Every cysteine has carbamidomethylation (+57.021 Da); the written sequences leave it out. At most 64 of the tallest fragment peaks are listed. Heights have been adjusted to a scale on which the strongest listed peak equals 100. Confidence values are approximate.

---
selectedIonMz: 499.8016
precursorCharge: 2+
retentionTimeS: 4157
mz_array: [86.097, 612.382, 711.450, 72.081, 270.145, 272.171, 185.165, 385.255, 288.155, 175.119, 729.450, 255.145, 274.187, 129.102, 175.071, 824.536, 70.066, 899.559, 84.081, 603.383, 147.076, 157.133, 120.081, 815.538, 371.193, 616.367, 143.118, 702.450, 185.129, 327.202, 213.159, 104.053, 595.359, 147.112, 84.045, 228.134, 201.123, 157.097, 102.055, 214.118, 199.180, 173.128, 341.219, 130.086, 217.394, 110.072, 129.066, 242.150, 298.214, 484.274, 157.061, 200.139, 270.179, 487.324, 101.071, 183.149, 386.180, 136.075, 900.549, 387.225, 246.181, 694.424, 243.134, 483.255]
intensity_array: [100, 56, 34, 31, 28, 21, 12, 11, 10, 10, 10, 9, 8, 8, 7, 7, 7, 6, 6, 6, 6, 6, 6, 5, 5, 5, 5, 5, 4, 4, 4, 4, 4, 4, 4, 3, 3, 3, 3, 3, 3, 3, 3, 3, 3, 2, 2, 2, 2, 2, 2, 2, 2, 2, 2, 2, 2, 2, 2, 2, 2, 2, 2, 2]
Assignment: SSLVNLIPR (high)
Modified residues: none; Error: -3.4 ppm; Explained intensity: 74%; Backbone bonds with an ion: 6 of 8; Organism: Streptococcus mutans; Observed mass: 997.589 Da; Order not shown by the fragments: N5-L6
Peak assignments:
imm L/I	86.097
y5	612.382
y6	711.450
imm V	72.081
b3-H2O	270.145
y2	272.171
int. LV-CO	185.165
y3	385.255
b3	288.155
y1	175.119
y2-NH3	255.145
b2	175.071
y7	824.536
imm P	70.066
a2	147.076
int. LVN	327.202
int. LV	213.159
y5-NH3	595.359
int. NL	228.134
int. SL	201.123
int. VN	214.118
int. SL-CO	173.128
int. NLI	341.219
b2-H2O	157.061
int. NL-CO	200.139
b4	387.225
y6-NH3	694.424
b5-H2O	483.255

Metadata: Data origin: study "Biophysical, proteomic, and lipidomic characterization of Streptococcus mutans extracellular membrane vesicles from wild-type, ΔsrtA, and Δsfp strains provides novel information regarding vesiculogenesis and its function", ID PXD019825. The biological material was derived from Streptococcus mutans serotype C. Digestion: trypsin. Data acquired on Q Exactive HF.